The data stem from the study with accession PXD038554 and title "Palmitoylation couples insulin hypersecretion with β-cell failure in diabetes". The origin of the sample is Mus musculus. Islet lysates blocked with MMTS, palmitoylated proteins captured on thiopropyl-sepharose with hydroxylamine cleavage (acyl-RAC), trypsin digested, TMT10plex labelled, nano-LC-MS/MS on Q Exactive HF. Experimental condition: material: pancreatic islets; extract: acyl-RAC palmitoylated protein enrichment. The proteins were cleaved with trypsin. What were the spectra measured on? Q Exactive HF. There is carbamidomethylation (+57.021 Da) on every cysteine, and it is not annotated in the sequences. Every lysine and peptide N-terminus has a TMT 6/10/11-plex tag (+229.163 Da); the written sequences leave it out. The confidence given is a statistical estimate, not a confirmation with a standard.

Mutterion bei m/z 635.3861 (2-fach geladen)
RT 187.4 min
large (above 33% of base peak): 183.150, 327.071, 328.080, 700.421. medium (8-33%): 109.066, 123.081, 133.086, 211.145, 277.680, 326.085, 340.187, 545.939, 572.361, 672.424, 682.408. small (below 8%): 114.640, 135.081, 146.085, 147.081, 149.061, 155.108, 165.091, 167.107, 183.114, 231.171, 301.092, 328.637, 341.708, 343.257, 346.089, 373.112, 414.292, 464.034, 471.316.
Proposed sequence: LAGTQPLEVL 99%
Precursor error: +2.6 ppm | Neutral mass: 1268.758 Da | Specificity: one end was not made by the enzyme
Fragment ions: 231.17 -> y(2); 340.19 -> internal PLE; 343.26 -> b(1); 414.29 -> b(2); 471.32 -> b(3); 572.36 -> b(4); 672.42 -> a(5); 682.41 -> b(5)-18; 700.42 -> b(5)